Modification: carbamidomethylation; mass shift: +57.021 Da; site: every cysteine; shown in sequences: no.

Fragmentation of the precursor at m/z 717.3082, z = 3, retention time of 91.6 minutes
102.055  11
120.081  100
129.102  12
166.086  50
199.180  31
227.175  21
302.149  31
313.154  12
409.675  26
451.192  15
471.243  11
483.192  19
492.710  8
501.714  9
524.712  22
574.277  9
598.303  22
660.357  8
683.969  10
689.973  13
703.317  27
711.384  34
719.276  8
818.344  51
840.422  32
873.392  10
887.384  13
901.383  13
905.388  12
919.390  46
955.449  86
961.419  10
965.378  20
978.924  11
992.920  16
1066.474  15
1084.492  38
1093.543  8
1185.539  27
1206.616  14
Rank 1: VGRCTEDM[Oxidation]TEDELREFF - 99%
Modified residues: oxidation on M8
Molecular formula: C89H136N24O34S2
Theoretical neutral mass: 2148.9092 Da
Explained intensity: 74%
Backbone bonds with an ion: 11 of 16
Source protein: TAR DNA-binding protein 43 (TARDBP, Q13148)
Residues: 195-211
Observed mass: 2148.903 Da
Peak identities:
102.055  imm(E)
120.081  imm(F)
129.102  a2
166.086  y1
313.154  y2
409.675  b7^2
483.192  b8^2
524.712  b9-H2O^2
574.277  b5
598.303  y4
703.317  b6
711.384  y5
818.344  b7
840.422  y6
901.383  b8-CH4SO
919.390  b15^2
955.449  y7
965.378  b8
992.920  b16^2
1066.474  y8-H2O
1084.492  y8
1185.539  y9

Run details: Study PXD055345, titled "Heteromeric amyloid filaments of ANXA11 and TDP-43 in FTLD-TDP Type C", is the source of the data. In terms of species, the sample is from Homo sapiens. The sample: material: prefrontal cortex, sarkosyl-insoluble filament extract; clinical group: FTLD-TDP type C; extract: sarkosyl-insoluble, chymotrypsin digest; fraction: 1. enzyme=chymotrypsin. Precursors were fragmented using HCD; instrument: Q Exactive Plus.